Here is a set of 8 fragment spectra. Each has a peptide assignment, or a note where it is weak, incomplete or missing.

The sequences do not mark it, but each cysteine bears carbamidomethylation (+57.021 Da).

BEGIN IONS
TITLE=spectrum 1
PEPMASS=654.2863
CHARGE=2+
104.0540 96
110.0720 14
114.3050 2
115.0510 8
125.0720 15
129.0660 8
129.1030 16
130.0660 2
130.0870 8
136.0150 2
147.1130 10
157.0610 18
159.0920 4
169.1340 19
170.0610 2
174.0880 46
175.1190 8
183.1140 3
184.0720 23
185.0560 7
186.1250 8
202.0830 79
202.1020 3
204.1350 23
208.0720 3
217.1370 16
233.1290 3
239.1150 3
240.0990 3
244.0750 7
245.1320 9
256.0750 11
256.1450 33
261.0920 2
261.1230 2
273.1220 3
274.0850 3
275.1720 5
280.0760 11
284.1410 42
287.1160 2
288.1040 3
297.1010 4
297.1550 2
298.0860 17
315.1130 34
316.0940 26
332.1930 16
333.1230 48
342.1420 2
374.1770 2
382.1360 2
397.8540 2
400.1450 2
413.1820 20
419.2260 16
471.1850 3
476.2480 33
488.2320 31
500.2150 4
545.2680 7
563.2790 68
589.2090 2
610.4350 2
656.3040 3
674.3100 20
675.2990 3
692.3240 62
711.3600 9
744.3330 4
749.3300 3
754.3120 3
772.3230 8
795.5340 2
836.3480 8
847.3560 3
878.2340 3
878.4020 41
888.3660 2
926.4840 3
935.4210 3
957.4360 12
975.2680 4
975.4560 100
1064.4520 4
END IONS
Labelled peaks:
147.1130 → y(1)
204.1350 → y(2)
275.1720 → y(3)
332.1930 → y(4)
419.2260 → y(5)
476.2480 → y(6)
563.2790 → y(7)
692.3240 → y(8)
878.4020 → y(9)
975.4560 → y(10)
488.2320 → y(10)^2+
202.0830 → b(2)
333.1230 → b(3)
129.1030 → y(1)-H2O
130.0870 → y(1)-NH3
186.1250 → y(2)-H2O
545.2680 → y(7)-H2O
674.3100 → y(8)-H2O
675.2990 → y(8)-NH3
957.4360 → y(10)-H2O
184.0720 → b(2)-H2O
185.0560 → b(2)-NH3
315.1130 → b(3)-H2O
316.0940 → b(3)-NH3
174.0880 → a(2)
129.0660 → internal-GA
256.1450 → internal-PW-CO
273.1220 → internal-GSGA
284.1410 → internal-PW
413.1820 → internal-PWE
500.2150 → internal-PWES
104.0540 → imm M
159.0920 → imm W
Match: NSMPWESGSGAGK, 99%
Elemental formula: C54H82N16O20S
Bonds covered: 11 of 12

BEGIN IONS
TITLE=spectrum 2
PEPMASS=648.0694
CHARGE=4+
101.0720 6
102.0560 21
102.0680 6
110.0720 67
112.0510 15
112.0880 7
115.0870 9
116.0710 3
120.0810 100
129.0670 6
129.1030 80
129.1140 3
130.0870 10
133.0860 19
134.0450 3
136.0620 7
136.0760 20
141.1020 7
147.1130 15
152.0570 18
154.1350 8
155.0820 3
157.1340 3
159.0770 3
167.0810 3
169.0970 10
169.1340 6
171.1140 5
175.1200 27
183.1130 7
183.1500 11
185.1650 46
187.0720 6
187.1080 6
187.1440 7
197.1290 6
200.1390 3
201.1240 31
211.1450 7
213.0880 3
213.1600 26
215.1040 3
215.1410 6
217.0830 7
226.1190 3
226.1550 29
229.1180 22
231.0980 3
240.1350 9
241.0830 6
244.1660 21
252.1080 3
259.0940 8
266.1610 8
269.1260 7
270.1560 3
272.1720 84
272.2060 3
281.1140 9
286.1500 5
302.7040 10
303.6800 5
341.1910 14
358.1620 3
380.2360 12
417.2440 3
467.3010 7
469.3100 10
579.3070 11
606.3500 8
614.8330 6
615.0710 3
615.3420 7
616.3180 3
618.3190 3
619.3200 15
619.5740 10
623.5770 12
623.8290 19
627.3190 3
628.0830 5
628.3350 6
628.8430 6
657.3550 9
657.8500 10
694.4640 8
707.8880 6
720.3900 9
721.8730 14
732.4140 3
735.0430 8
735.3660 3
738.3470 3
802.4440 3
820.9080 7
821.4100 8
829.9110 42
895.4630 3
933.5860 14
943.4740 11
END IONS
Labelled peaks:
175.1200 → y(1)
272.1720 → y(2)
286.1500 → b(2)
270.1560 → b(4)^2+
579.3070 → b(10)^2+
628.8430 → b(11)^2+
657.3550 → b(12)^2+
721.8730 → b(13)^2+
829.9110 → b(15)^2+
943.4740 → b(17)^2+
341.1910 → y(3)-H3PO4
606.3500 → y(5)-H3PO4
303.6800 → y(5)-H3PO4^2+
720.3900 → y(6)-H3PO4
417.2440 → y(7)-H3PO4^2+
269.1260 → b(2)-NH3
732.4140 → b(6)-NH3
820.9080 → b(15)-H2O^2+
102.0560 → a(1)
623.5770 → precursor-H3PO4^4+
110.0720 → imm H
112.0880 → imm R-NH3
120.0810 → imm F
129.1140 → imm R
623.8290 → precursor-H3PO4^4+ 13C
821.4100 → b(15)-H2O^2+ 13C
Match: ERPRPISFSSVGETDLNHKS(ph)PR, 99%
Elemental formula: C107H174N35O38P
Bonds covered: 10 of 21

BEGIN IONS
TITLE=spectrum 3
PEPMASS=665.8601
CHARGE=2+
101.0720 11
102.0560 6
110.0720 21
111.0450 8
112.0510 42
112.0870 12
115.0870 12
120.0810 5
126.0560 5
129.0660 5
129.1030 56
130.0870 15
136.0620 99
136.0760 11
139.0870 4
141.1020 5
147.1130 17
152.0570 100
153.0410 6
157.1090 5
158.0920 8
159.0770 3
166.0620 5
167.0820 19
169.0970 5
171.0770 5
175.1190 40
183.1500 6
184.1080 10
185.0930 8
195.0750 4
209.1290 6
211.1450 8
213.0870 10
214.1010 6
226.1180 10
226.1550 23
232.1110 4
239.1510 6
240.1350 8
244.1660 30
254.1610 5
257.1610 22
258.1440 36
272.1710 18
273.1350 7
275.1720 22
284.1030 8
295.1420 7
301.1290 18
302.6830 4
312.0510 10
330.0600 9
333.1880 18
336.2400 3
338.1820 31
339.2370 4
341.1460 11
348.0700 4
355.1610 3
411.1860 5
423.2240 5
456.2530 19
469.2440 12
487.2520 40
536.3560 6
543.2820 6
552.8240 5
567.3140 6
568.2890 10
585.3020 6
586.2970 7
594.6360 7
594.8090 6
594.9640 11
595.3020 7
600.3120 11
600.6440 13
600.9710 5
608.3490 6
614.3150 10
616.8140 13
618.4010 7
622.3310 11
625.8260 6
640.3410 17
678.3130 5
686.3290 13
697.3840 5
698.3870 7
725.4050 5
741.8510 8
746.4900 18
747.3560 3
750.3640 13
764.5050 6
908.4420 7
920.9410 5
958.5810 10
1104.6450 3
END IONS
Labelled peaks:
147.1130 → y(1)
275.1720 → y(2)
487.2520 → y(4)
697.3840 → y(6)
226.1550 → b(2)
129.1030 → y(1)-H2O
130.0870 → y(1)-NH3
257.1610 → y(2)-H2O
258.1440 → y(2)-NH3
469.2440 → y(4)-H2O
1104.6450 → y(10)-H3PO4
552.8240 → y(10)-H3PO4^2+
209.1290 → b(2)-NH3
336.2400 → b(3)-H2O
536.3560 → b(5)-H3PO4
746.4900 → b(7)-H3PO4
958.5810 → b(9)-H3PO4
101.0720 → imm Q
Match: KPKLS(ph)PIPDQK, 99%
Elemental formula: C57H100N15O19P
Bonds covered: 5 of 10

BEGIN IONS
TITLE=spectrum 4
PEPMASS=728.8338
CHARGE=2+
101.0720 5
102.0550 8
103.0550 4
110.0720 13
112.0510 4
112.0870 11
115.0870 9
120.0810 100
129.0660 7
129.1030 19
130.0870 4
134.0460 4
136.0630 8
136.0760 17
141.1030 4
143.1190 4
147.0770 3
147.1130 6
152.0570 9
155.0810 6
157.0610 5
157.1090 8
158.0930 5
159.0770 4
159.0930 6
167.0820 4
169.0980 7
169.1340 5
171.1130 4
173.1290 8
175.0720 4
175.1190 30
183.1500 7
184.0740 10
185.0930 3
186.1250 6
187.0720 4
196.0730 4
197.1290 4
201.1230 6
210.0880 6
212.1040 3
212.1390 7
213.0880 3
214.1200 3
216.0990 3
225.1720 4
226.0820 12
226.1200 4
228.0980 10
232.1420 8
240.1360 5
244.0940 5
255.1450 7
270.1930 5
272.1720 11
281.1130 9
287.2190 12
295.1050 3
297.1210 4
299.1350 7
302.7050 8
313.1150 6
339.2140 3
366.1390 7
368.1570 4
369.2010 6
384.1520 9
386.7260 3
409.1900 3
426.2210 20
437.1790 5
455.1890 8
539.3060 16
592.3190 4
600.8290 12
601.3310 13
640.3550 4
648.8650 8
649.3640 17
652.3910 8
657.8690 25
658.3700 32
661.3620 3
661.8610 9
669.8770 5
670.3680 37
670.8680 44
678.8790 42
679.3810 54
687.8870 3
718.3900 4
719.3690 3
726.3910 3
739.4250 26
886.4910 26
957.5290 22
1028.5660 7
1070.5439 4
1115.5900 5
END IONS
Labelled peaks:
175.1190 → y(1)
232.1420 → y(2)
369.2010 → y(3)
426.2210 → y(4)
539.3060 → y(5)
652.3910 → y(6)
739.4250 → y(7)
886.4910 → y(8)
957.5290 → y(9)
1028.5660 → y(10)
1115.5900 → y(11)
157.1090 → y(1)-H2O
158.0930 → y(1)-NH3
409.1900 → y(4)-NH3
157.0610 → b(2)-H3PO4
244.0940 → b(3)-H3PO4
110.0720 → imm H
112.0870 → imm R-NH3
120.0810 → imm F
Match: S(ph)SSSAAFSLLGHGR, 60%; SSS(ph)SAAFSLLGHGR, 30%; SS(ph)SSAAFSLLGHGR, 10%
The peaks do not settle the modification site.

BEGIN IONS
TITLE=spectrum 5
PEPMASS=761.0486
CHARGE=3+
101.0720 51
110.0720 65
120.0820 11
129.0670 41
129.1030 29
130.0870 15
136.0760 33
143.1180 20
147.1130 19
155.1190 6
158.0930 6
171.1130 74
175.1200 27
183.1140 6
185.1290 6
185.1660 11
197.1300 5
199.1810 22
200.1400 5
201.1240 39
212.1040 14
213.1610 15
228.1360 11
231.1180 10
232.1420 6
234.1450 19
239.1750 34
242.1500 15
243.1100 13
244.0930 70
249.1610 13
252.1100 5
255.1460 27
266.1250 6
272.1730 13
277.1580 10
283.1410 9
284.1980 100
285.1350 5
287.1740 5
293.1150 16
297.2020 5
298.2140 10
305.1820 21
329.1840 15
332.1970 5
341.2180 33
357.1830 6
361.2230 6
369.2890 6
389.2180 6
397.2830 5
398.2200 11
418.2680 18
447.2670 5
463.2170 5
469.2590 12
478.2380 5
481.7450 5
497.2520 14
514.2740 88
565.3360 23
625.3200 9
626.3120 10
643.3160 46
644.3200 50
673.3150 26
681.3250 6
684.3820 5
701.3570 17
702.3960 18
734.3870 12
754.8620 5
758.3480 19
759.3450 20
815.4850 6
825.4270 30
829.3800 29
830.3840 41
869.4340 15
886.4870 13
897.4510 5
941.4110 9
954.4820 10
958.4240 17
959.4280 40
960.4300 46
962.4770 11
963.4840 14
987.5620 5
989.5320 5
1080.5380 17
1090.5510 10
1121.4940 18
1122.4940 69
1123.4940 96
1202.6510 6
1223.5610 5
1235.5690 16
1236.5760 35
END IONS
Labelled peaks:
147.1130 → y(1)
234.1450 → y(2)
305.1820 → y(3)
418.2680 → y(4)
565.3360 → y(5)
702.3960 → y(6)
815.4850 → y(7)
987.5620 → y(9)
1202.6510 → y(11)
734.3870 → y(13)^2+
129.0670 → b(2)
244.0930 → b(3)
357.1830 → b(4)
129.1030 → y(1)-H2O
130.0870 → y(1)-NH3
287.1740 → y(3)-H2O
201.1240 → y(4)-NH3^2+
684.3820 → y(6)-H2O
897.4510 → y(16)-NH3^2+
954.4820 → y(17)-NH3^2+
101.0720 → a(2)
329.1840 → a(4)
332.1970 → internal-FIA
398.2200 → internal-LHF
469.2590 → internal-ALHF
110.0720 → imm H
120.0820 → imm F
Match: GADINQTNHQSQTALHFIASK, 99%
Elemental formula: C97H153N31O33
Bonds covered: 13 of 20

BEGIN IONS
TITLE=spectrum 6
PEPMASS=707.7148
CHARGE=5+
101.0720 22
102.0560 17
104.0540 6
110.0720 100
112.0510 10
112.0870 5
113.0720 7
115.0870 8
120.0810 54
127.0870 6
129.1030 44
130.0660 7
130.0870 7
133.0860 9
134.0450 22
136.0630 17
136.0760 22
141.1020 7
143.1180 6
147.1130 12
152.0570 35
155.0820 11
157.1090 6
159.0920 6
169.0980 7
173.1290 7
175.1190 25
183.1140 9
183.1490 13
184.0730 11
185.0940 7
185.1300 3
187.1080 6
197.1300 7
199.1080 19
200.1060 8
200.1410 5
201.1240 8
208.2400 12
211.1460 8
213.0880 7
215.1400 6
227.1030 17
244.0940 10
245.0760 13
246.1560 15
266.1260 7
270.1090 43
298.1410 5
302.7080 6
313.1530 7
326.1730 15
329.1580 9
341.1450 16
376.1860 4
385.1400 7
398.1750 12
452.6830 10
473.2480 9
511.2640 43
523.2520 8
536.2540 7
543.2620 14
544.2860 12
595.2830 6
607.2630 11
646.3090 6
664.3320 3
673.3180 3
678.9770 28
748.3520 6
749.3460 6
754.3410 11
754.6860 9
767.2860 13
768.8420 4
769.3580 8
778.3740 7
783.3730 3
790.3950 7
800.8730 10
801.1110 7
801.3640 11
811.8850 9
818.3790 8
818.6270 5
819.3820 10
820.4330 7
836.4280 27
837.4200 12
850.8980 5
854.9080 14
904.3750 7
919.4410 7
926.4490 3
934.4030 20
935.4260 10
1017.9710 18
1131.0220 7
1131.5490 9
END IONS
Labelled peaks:
175.1190 → y(1)
607.2630 → y(6)
767.2860 → y(7)
452.6830 → y(8)^2+
854.9080 → y(15)^2+
1017.9710 → y(18)^2+
678.9770 → y(18)^3+
1131.0220 → y(20)^2+
754.3410 → y(20)^3+
329.1580 → b(3)
819.3820 → b(7)
934.4030 → b(8)
157.1090 → y(1)-H2O
398.1750 → b(4)-H3PO4
511.2640 → b(5)-H3PO4
801.3640 → b(7)-H2O
836.4280 → b(8)-H3PO4
244.0940 → internal-GDA
270.1090 → internal-DPG
298.1410 → internal-APE
326.1730 → internal-PLD
341.1450 → internal-EPN
102.0560 → imm E
104.0540 → imm M
110.0720 → imm H
112.0870 → imm R-NH3
Match: RGDS(ph)LPLDPGDAPEPNDHARPMLVHCSAGCGR, 90%
Elemental formula: C141H225N48O51PS3
Bonds covered: 10 of 31

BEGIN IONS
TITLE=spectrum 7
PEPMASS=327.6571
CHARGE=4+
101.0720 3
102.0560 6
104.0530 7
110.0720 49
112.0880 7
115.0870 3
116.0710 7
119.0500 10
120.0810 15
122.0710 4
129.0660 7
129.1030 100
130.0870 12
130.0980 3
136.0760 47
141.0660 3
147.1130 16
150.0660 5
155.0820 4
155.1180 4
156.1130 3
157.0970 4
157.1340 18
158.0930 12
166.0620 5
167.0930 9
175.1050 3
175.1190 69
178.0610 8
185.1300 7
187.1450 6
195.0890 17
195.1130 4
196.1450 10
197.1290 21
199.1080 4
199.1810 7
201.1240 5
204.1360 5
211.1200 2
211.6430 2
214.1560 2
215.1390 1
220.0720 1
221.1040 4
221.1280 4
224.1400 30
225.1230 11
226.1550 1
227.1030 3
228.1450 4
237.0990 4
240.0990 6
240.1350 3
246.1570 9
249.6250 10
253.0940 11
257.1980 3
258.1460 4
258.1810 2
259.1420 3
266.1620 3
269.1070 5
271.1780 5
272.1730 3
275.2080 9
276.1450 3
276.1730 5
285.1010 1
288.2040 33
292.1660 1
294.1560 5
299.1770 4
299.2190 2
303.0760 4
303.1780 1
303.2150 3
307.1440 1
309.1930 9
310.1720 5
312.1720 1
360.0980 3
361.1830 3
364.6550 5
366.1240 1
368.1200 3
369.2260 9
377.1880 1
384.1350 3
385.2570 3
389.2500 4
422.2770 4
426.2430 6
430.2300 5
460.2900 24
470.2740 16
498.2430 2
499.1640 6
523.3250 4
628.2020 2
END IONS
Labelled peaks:
175.1190 → y(1)
288.2040 → y(2)
307.1440 → b(5)^2+
364.6550 → b(6)^2+
158.0930 → y(1)-NH3
271.1780 → y(2)-NH3
368.1200 → internal-DHD
384.1350 → internal-MDH
499.1640 → internal-MDHD
102.0560 → imm E
104.0530 → imm M
110.0720 → imm H
112.0880 → imm R-NH3
136.0760 → imm Y
Match: TKMDHDEYIR, 90%
Elemental formula: C55H86N16O19S
Bonds covered: 4 of 9

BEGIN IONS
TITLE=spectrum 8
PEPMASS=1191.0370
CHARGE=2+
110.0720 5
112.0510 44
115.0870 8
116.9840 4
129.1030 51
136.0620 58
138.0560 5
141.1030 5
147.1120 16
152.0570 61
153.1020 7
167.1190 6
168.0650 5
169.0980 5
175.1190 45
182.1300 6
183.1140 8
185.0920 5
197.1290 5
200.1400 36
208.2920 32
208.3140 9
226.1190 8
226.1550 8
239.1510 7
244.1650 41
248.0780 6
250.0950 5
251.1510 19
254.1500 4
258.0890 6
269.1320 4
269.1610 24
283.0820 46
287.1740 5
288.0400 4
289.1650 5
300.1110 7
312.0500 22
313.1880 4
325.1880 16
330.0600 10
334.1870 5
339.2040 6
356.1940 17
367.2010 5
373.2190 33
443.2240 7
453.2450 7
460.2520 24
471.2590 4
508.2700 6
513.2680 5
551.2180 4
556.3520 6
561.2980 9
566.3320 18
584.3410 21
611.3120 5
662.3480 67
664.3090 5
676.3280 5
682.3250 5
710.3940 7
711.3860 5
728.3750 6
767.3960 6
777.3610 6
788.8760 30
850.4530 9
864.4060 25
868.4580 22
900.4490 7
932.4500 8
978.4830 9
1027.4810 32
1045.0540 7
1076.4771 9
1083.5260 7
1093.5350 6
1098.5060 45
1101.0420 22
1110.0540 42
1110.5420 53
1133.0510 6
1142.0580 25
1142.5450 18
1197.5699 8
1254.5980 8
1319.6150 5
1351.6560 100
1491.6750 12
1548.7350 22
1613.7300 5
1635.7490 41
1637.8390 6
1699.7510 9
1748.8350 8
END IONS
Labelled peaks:
175.1190 → y(1)
373.2190 → y(3)
460.2520 → y(4)
561.2980 → y(5)
662.3480 → y(6)
864.4060 → y(8)
1027.4810 → y(9)
1098.5060 → y(10)
1197.5699 → y(11)
1254.5980 → y(12)
1351.6560 → y(13)
676.3280 → y(13)^2+
1699.7510 → y(17)
200.1400 → b(2)
682.3250 → b(6)
356.1940 → y(3)-NH3
443.2240 → y(4)-NH3
1548.7350 → y(16)-CH4SO
1748.8350 → y(18)-CH4SO
182.1300 → b(2)-H2O
183.1140 → b(2)-NH3
269.1610 → b(3)-H3PO4
471.2590 → b(5)-H3PO4
551.2180 → b(5)-H2O
584.3410 → b(6)-H3PO4
664.3090 → b(6)-H2O
932.4500 → b(10)-H3PO4
1142.0580 → precursor-H3PO4^2+
254.1500 → internal-PGV
325.1880 → internal-PGVA
Match: KAS(ph)TTISGGM(ox)PGVAYSDTTSPTR, 50%; KASTT(ph)ISGGM(ox)PGVAYSDTTSPTR, 25%; KAST(ph)TISGGM(ox)PGVAYSDTTSPTR, 25%
The peaks do not settle the modification site.

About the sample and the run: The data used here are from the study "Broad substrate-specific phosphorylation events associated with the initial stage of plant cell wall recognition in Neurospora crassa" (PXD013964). Organism of origin: Neurospora crassa. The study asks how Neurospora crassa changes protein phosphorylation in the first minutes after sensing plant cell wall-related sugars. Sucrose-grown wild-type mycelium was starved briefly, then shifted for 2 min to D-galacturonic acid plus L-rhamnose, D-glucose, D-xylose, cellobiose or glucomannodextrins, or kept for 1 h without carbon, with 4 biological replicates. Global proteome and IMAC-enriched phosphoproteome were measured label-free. Proteins were proteolysed with trypsin. The instrument was Q Exactive.